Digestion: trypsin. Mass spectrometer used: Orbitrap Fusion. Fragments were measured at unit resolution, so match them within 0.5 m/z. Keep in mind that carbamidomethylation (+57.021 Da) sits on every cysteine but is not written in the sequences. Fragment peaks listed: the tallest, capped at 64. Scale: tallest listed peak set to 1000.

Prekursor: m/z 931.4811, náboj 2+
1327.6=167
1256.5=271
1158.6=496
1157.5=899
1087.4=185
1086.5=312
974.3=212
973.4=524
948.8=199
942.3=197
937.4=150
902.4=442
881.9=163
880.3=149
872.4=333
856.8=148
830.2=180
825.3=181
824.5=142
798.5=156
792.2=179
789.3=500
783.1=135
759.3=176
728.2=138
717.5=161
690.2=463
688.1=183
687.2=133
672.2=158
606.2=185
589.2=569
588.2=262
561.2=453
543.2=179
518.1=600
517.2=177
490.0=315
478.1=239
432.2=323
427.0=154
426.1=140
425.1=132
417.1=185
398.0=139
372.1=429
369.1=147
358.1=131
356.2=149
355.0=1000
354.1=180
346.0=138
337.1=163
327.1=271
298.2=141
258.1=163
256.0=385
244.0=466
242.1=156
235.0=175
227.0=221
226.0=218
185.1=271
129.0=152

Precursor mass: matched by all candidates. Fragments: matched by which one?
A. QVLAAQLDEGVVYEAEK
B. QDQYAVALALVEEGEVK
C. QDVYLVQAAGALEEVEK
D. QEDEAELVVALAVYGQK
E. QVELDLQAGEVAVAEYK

Select B (QDQYAVALALVEEGEVK). Matched b and y ion counts: 1 for A, 13 for B, 1 for C, 3 for D and 0 for E.

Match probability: 0.99
Fragment matches: 355.0 b3-NH3+ | 1157.5 y11+ | 518.1 b4-NH3+ | 589.2 b5-NH3+ | 973.4 y9+ | 789.3 y7+ | 1158.6 y11+ M+1 | 244.0 b2+ | 690.2 y6+ | 561.2 y5+ | 902.4 y8+ | 372.1 b3+ | 432.2 y4+ | 1086.5 y10+ | 1256.5 y12+ | 588.2 b5-H2O+ | 227.0 b2-NH3+ | 226.0 b2-H2O+ | 974.3 y9+ M+1 | 606.2 b5+ | 1087.4 y10+ M+1 | 688.1 b6-NH3+ | 354.1 b3-H2O+ | 543.2 y5-H2O+ | 517.2 b4-H2O+ | 759.3 b7-NH3+ | 1327.6 y13+ | 672.2 y6-H2O+ | 129.0 y1-H2O+ | 356.2 b3-NH3+ M+1 | 687.2 b6-H2O+ | 358.1 y3-NH3+